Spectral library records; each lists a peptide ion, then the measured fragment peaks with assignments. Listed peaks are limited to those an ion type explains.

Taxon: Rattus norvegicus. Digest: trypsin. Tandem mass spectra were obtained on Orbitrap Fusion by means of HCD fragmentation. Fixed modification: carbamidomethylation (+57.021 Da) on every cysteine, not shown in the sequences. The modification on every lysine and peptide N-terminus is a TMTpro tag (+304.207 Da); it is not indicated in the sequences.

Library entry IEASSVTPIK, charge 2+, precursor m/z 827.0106
199.108 | 4.5 = internal TP
201.124 | 5.8 = internal VT
305.215 | 57.6 = intact tag
390.304 | 41.4 = a1
418.299 | 64.6 = b1
451.321 | 82.0 = y1
547.343 | 51.5 = b2
564.407 | 4.6 = y2
590.385 | 6.1 = a3
618.379 | 20.1 = b3
661.458 | 100.0 = y3
677.417 | 4.1 = a4
705.410 | 24.4 = b4
762.506 | 27.3 = y4
764.448 | 6.4 = a5
774.434 | 23.9 = b5-H2O
792.444 | 38.5 = b5
861.575 | 3.8 = y5
863.514 | 11.3 = a6
873.499 | 16.5 = b6-H2O
891.513 | 18.7 = b6
964.568 | 3.2 = a7
974.548 | 13.9 = b7-H2O
992.561 | 31.2 = b7
Confidence: 99%

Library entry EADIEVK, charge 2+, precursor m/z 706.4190
305.214 | 33.6 = intact tag
406.262 | 14.9 = a1
434.257 | 36.6 = b1
434.292 | 2.5 = y1-NH3
451.320 | 81.4 = y1
477.299 | 4.0 = a2
505.294 | 14.3 = b2
550.388 | 37.9 = y2
620.321 | 100.0 = b3
661.420 | 6.4 = y3-H2O
679.431 | 21.1 = y3
733.405 | 34.3 = b4
792.515 | 18.4 = y4
834.449 | 3.9 = a5
862.447 | 57.6 = b5
907.540 | 4.5 = y5
933.520 | 5.0 = a6
961.514 | 21.2 = b6
978.580 | 5.0 = y6
Confidence: 99%